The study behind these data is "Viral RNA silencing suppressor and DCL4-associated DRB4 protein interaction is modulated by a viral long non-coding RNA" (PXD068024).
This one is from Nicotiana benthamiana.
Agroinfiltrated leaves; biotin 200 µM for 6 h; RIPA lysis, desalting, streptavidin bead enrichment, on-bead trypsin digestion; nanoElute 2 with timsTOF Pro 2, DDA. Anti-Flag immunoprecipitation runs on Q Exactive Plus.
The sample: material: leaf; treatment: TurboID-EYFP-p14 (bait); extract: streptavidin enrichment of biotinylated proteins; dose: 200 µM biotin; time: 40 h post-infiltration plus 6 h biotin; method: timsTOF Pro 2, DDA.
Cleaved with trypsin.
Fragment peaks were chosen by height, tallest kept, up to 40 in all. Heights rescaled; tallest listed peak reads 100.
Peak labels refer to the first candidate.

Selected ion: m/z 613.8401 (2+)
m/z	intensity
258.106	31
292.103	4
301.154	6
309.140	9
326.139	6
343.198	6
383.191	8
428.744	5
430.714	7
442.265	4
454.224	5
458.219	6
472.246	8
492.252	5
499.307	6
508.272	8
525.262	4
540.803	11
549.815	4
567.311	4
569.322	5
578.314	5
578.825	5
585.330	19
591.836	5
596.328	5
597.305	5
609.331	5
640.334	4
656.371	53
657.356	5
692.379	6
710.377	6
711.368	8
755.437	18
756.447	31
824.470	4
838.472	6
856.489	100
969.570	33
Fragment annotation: 585.330 y5 | 656.371 y6 +A | 755.437 y7 +V | 856.489 y8 +T | 428.744 y8++ | 969.570 y9 +I | 549.815 y10++ +E | 578.314 y11++ +G | 258.106 b3 +AGE | 472.246 b5 +IT | 838.472 y8-H2O | 540.803 y10-H2O++ | 569.322 y11-H2O++ | 454.224 b5-H2O | 711.368 b8-H2O
Assignment: AGEITVASHTLK
Conf.: firm, 99%
Close rivals: nothing close
Modified residues: none
Elemental formula: C53H91N15O18
Calculated mass: 1225.6667 Da
Explained intensity: 66%
Bonds covered: 7 of 11
Measured neutral mass: 1225.666 Da